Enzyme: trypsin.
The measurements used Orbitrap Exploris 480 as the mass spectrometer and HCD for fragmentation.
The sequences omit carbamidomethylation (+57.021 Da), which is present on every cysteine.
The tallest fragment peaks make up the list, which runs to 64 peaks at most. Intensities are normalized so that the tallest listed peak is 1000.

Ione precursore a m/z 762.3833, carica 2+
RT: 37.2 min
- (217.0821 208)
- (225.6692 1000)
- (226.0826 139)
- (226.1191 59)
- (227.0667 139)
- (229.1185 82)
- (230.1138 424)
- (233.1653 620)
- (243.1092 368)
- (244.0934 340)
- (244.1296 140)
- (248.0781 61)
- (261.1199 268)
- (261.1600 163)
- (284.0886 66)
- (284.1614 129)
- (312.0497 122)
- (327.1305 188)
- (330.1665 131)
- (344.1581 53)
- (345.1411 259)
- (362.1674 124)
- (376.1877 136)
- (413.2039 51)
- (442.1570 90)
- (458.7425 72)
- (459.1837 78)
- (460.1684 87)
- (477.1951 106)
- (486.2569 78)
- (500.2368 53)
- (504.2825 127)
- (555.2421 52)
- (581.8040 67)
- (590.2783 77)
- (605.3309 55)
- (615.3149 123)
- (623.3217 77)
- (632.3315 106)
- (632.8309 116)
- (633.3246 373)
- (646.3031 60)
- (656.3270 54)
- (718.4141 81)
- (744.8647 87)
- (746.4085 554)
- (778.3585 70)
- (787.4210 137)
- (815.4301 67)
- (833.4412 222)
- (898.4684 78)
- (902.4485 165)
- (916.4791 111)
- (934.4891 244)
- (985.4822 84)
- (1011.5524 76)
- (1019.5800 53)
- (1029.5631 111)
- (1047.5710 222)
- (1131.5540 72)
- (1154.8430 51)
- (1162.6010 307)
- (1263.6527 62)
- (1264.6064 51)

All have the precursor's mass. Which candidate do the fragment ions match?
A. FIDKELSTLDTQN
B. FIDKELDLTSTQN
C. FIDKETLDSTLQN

FIDKELSTLDTQN, option A.

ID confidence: 99%
Ions assigned:
a2 233.1653
b6 746.4085
int. TQ 230.1138
b5 633.3246
y2-H2O 243.1092
y2-NH3 244.0934
b10 1162.6010
y2 261.1199
y3-NH3 345.1411
b8 934.4891
b9 1047.5710
b7 833.4412
int. DT 217.0821
b2 261.1600
int. DK 244.1296
b3 376.1877
int. ELS 330.1665
b4 504.2825
y3 362.1674
b5-H2O 615.3149
b11(2+) M+1 632.8309
b9-H2O 1029.5631
b8-H2O 916.4791
b11(2+) 632.3315
y4 477.1951
y4-NH3 460.1684
int. ID 229.1185
a6 718.4141
y4-H2O 459.1837
int. IDKE 486.2569
b11-H2O(2+) 623.3217
y5 590.2783
b8-H2O(2+) 458.7425
y10-NH3 1131.5540
y7 778.3585
b10(2+) 581.8040
b7-H2O 815.4301
b11 1263.6527
a5 605.3309
y3-H2O 344.1581
a9 1019.5800